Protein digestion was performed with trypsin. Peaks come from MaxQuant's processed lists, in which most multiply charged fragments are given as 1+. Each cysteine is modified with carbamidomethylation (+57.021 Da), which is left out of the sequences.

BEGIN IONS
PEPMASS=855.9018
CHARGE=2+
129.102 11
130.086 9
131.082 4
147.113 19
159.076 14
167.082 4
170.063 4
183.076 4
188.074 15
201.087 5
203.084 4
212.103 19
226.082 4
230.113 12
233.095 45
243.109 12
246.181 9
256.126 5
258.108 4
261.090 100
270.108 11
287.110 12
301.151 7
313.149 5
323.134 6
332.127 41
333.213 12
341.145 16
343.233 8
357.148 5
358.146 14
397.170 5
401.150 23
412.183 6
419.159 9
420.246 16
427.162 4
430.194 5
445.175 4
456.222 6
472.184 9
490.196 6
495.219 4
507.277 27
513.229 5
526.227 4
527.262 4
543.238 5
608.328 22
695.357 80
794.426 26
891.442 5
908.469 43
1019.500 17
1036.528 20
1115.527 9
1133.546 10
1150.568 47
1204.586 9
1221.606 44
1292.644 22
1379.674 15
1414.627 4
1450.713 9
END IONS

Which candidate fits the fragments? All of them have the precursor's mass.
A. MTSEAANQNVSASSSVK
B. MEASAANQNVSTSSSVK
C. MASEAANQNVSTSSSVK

Selected: B, MEASAANQNVSTSSSVK. Matched b and y ion counts: 6 for A, 19 for B and 16 for C.

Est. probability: 99%
Ions assigned:
b2 261.09
y7 695.36
y11 1150.57
a2 233.10
y12 1221.61
y9 908.47
b3 332.13
y5 507.28
y8 794.43
b4-H2O 401.15
y13 1292.64
y6 608.33
y10 1036.53
y1 147.11
internal ASA-H2O 212.10
y10-NH3 1019.50
y4 420.25
y14 1379.67
internal AS 159.08
internal ASA 230.11
y3 333.21
internal NQ 243.11
y1-H2O 129.10
y11-NH3 1133.55
y12-NH3 1204.59
b4 419.16
y1-NH3 130.09
y2 246.18
b5-H2O 472.18
y15 1450.71
internal NVS 301.15
b5 490.20
internal NQNV 456.22
internal EA 201.09
y9-NH3 891.44
internal AS-CO 131.08
internal EA-H2O 183.08